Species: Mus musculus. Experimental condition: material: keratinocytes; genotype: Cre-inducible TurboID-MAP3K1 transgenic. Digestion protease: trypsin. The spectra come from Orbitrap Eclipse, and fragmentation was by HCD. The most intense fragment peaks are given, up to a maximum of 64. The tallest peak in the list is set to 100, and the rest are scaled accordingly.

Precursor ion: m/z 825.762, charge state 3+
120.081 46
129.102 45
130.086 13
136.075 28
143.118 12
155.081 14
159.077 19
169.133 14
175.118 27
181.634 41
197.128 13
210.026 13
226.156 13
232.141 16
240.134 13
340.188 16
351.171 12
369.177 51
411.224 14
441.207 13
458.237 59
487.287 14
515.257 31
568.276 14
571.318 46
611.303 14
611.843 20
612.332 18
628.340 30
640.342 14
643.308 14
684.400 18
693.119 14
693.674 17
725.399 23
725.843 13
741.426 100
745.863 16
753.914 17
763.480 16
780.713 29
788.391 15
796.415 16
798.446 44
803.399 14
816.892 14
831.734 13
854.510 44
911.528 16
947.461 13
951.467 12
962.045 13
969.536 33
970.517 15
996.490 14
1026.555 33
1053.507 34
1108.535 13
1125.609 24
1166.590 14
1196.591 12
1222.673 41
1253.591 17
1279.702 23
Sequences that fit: {"EKEAQPLEAE(cam)APGVDLGILPEGR": 0.40, "EKEAQPLE(cam)AEAPGVDLGILPEGR": 0.25}
Fragment matches (best match):
120.081 46 ?
129.102 45 ?
130.086 13 ?
136.075 28 ?
143.118 12 ?
155.081 14 ?
159.077 19 ?
169.133 14 ?
175.118 27 y1
181.634 41 ?
197.128 13 ?
210.026 13 ?
226.156 13 ?
232.141 16 y2
240.134 13 b2-H2O
340.188 16 ?
351.171 12 ?
369.177 51 b3-H2O
411.224 14 int. PLEA
441.207 13 b4-NH3
458.237 59 y4
487.287 14 ?
515.257 31 ?
568.276 14 b5-H2O
571.318 46 y5
611.303 14 ?
611.843 20 y12++
612.332 18 ?
628.340 30 ?
640.342 14 ?
643.308 14 ?
684.400 18 y6
693.119 14 ?
693.674 17 ?
725.399 23 ?
725.843 13 ?
741.426 100 y7
745.863 16 ?
753.914 17 ?
763.480 16 ?
780.713 29 ?
788.391 15 ?
796.415 16 b7
798.446 44 ?
803.399 14 ?
816.892 14 ?
831.734 13 ?
854.510 44 y8
911.528 16 ?
947.461 13 ?
951.467 12 ?
962.045 13 ?
969.536 33 y9
970.517 15 ?
996.490 14 b9
1026.555 33 ?
1053.507 34 ?
1108.535 13 ?
1125.609 24 y11
1166.590 14 ?
1196.591 12 ?
1222.673 41 y12
1253.591 17 b11
1279.702 23 ?